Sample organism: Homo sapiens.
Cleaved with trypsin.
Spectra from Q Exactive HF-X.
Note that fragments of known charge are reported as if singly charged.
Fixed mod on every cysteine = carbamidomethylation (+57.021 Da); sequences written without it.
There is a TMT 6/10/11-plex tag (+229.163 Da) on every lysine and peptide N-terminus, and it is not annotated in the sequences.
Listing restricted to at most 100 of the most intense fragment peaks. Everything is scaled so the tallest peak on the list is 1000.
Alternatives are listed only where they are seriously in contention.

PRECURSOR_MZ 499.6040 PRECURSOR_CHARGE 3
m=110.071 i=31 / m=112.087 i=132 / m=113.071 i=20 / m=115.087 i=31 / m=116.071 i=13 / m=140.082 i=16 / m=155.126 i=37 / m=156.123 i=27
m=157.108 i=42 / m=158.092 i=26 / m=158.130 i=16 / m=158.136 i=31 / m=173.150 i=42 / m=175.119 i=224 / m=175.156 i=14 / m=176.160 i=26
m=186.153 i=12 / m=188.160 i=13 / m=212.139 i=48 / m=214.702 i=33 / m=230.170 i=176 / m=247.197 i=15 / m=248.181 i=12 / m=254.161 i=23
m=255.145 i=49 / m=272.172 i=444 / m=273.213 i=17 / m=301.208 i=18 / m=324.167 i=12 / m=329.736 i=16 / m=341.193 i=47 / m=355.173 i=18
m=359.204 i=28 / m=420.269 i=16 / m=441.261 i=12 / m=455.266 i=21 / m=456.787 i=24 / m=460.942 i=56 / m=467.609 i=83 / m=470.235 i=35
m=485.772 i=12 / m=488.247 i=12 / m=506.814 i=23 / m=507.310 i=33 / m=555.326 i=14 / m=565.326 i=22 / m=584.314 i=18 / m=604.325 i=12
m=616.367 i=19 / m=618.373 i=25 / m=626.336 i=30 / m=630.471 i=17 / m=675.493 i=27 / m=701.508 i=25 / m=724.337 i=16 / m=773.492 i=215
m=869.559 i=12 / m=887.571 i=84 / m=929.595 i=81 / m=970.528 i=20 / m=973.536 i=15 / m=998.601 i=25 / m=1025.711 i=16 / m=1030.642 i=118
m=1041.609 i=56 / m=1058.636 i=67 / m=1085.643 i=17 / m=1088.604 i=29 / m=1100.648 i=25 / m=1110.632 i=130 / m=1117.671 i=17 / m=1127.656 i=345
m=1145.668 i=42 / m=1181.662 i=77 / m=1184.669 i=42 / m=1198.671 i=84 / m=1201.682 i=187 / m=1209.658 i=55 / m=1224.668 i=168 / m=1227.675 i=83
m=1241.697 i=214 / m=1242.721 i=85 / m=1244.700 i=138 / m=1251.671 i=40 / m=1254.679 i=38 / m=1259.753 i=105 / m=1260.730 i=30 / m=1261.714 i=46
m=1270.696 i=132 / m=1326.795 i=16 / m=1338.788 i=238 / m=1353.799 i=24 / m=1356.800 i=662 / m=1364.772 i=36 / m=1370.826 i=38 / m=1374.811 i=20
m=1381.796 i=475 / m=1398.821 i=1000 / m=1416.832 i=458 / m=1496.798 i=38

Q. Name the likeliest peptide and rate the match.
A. AKDRES(ph)PR (high, 99%)

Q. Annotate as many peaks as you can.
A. Imm-R-17 = 112.087 | y1-18 = 157.108 | y1-17 = 158.092 | y1 = 175.119 | intact tag = 230.170 | y2-18 = 254.161 | y2-17 = 255.145 | y2 = 272.172 | a1 = 273.213 | b1 = 301.208 | b2^2 = 329.736 | y3-98 = 341.193 | b4-17^2 = 456.787 | y4-98 = 470.235 | y5-98 = 626.336 | a2 = 630.471 | b3 = 773.492 | b4 = 929.595 | a5 = 1030.642 | b5-17 = 1041.609 | b5 = 1058.636 | b6-98 = 1127.656 | p = 1496.798

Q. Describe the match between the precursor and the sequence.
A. We calculate m/z 499.6044, so the error is -0.8 ppm.